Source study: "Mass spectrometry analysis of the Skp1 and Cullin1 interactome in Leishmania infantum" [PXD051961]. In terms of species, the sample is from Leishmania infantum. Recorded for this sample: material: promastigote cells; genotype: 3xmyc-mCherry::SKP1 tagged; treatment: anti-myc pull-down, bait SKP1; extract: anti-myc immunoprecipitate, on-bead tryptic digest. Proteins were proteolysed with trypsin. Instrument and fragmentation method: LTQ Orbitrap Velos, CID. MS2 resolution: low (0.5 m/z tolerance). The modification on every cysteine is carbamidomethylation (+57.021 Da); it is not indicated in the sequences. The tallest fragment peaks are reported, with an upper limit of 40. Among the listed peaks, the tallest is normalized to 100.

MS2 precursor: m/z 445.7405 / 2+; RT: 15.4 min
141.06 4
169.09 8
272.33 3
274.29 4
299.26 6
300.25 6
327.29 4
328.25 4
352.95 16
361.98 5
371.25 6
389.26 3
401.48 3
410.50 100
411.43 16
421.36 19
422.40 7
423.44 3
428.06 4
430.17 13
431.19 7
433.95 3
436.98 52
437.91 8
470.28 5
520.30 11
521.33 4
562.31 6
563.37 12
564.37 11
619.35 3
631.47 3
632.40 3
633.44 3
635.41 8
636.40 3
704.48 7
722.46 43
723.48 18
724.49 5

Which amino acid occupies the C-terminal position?
Arginine (R).

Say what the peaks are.
* 274.29 = y2 +VR
* 421.36 = y3 +F
* 520.30 = y4 +V
* 635.41 = y5 +D
* 722.46 = y6 +S
* 410.50 = y7++ +P
* 169.09 = b2 +AP
* 371.25 = b4 +SD
* 470.28 = b5 +V
* 704.48 = y6-H2O
* 352.95 = y6-H2O++
* 141.06 = a2
* 436.98 = precursor-H2O++
* 422.40 = y3 isotope
* 521.33 = y4 isotope
* 636.40 = y5 isotope
* 723.48 = y6 isotope

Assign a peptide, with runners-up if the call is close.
{"APSDVFVR": "99%"}

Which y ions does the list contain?
y2, y3, y4, y5, y6 and y7.

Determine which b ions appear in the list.
b2, b4 and b5.

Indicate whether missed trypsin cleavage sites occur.
None.

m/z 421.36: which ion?
It is y3 at m/z 421.36: the last 3 residues (FVR), charge 1+.